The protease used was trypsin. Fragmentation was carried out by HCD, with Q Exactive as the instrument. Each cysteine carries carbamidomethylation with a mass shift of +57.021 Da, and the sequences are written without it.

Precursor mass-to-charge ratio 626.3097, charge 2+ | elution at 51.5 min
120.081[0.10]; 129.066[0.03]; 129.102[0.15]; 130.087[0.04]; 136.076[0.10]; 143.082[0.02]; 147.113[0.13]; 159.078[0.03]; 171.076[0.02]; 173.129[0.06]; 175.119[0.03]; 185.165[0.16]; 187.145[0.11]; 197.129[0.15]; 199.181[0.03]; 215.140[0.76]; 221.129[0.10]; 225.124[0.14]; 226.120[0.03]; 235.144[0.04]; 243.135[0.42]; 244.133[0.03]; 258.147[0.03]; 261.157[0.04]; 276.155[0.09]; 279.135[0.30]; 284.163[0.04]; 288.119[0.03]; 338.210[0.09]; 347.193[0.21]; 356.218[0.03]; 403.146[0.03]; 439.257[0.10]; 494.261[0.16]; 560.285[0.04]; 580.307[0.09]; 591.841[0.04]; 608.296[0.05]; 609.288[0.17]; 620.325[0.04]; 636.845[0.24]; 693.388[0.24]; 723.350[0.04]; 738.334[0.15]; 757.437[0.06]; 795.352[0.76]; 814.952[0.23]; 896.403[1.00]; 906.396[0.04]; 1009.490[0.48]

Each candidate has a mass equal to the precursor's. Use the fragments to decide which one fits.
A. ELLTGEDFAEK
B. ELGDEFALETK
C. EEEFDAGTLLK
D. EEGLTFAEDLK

Candidate A, ELLTGEDFAEK.

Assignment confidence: 0.99
Interpreted peaks:
120.081	imm(F)
129.102	y(1)-H2O
130.087	y(1)-NH3
147.113	y(1)
159.078	int(TG)
215.140	a(2)
225.124	b(2)-H2O
243.135	b(2)
258.147	y(2)-H2O
276.155	y(2)
288.119	int(TGE)
338.210	b(3)-H2O
347.193	y(3)
356.218	b(3)
403.146	int(TGED)
439.257	b(4)-H2O
494.261	y(4)
609.288	y(5)
738.334	y(6)
795.352	y(7)
896.403	y(8)
1009.490	y(9)